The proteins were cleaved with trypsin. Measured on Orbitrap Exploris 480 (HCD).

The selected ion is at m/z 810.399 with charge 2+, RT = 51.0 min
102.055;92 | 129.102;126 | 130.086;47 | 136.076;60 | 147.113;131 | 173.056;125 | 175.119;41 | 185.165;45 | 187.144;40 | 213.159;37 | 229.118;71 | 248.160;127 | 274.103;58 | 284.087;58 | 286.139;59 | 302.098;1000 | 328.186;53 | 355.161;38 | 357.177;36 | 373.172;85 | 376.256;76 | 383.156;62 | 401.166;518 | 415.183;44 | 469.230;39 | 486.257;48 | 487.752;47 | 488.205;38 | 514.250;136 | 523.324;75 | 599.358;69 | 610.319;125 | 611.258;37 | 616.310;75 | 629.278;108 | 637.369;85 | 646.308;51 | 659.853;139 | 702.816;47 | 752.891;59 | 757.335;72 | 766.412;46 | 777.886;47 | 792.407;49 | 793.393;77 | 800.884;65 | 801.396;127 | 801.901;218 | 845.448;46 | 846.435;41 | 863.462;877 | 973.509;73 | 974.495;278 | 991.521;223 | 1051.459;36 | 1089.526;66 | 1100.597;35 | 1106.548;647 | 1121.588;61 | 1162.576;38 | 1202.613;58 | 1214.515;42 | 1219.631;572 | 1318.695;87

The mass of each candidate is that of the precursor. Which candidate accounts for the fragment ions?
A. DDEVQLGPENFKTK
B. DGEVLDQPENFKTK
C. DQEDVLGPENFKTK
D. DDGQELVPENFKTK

B.

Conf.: very strong
Fragment matches:
y1	147.113
y2	248.160
y3	376.256
y4	523.324
y5	637.369
y6	766.412
y7	863.462
y8	991.521
y9	1106.548
y10	1219.631
y10++	610.319
y11	1318.695
y11++	659.853
y13++	752.891
b2	173.056
b3	302.098
b4	401.166
b5	514.250
b6	629.278
b7	757.335
y1-H2O	129.102
y1-NH3	130.086
y7-H2O	845.448
y7-NH3	846.435
y8-H2O	973.509
y8-NH3	974.495
y8-NH3++	487.752
y9-NH3	1089.526
y10-NH3	1202.613
b3-H2O	284.087
b4-H2O	383.156
a3	274.103
a4	373.172
a5	486.257
precursor-H2O++	801.396
internal VL-CO	185.165
internal VL	213.159
internal EV	229.118
internal GEV	286.139
internal VLD	328.186
internal QPE	355.161
internal LDQ	357.177
internal PENFK	616.310
imm(E)	102.055
precursor-H2O++ 13C	801.901